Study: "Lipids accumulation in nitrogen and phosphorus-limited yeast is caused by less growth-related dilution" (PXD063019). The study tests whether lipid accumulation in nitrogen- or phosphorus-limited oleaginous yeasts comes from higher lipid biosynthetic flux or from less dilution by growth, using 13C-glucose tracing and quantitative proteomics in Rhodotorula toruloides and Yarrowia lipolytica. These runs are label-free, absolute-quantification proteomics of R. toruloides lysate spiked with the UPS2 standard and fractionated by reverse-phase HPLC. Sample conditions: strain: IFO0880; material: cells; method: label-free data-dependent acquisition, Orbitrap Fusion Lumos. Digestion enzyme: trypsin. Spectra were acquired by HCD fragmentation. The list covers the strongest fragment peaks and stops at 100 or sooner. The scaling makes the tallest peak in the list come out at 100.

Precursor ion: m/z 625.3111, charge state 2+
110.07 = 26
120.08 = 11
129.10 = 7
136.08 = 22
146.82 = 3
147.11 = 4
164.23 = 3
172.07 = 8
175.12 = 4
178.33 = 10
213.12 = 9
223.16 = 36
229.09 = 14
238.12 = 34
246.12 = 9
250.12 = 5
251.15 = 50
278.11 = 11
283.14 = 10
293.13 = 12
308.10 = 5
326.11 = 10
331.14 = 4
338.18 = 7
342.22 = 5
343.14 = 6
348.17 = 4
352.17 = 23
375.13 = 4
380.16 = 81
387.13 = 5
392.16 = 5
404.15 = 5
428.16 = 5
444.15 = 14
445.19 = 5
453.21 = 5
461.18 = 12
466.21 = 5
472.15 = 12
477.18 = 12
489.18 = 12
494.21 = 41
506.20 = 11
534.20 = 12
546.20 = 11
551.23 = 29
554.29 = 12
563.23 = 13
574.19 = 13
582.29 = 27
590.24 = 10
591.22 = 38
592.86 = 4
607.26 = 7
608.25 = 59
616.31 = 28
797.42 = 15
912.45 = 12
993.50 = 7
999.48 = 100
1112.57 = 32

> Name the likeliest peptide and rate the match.
1) HLSDGTTISYR: 99%

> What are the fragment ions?
110.07	immonium H
136.08	immonium Y
175.12	y1
223.16	a2
251.15	b2
338.18	b3
453.21	b4
616.31	precursor-H2O++
797.42	y7
912.45	b9
999.48	y9
1112.57	y10

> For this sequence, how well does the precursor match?
The deviation from the calculated m/z of 625.3122 is -1.8 ppm.